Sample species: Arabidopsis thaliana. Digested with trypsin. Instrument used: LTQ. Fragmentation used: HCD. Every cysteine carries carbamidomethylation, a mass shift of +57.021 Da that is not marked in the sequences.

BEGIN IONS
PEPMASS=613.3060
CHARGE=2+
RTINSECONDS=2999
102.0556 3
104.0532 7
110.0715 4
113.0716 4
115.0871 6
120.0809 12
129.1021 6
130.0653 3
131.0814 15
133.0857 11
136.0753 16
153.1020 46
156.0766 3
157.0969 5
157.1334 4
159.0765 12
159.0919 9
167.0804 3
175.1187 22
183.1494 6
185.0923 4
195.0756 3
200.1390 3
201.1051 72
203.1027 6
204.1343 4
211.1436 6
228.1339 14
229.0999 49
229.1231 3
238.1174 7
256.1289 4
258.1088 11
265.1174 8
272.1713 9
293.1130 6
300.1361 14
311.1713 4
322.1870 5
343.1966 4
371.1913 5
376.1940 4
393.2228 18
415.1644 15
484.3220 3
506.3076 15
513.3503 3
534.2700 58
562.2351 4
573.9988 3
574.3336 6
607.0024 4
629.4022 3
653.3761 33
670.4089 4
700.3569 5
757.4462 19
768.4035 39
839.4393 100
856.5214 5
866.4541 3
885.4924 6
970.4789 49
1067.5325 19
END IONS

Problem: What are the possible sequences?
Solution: ASPMADFIAFR (almost certain)

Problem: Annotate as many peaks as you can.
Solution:
175.12 → y1
322.19 → y2
393.22 → y3
506.31 → y4
653.38 → y5
768.40 → y6
839.44 → y7
970.48 → y8
1067.53 → y9
534.27 → y9^2+
159.08 → b2
256.13 → b3
376.19 → y3-NH3
238.12 → b3-H2O
131.08 → a2
228.13 → a3
157.10 → int(SP-CO)
167.08 → int(SP-H2O)
185.09 → int(SP)
201.11 → int(PM-CO)
229.10 → int(PM)
300.14 → int(PMA)
415.16 → int(PMAD)
562.24 → int(PMADF)
104.05 → immonium M
120.08 → immonium F

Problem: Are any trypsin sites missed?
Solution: Missed sites: 0.

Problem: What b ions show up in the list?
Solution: b2 and b3.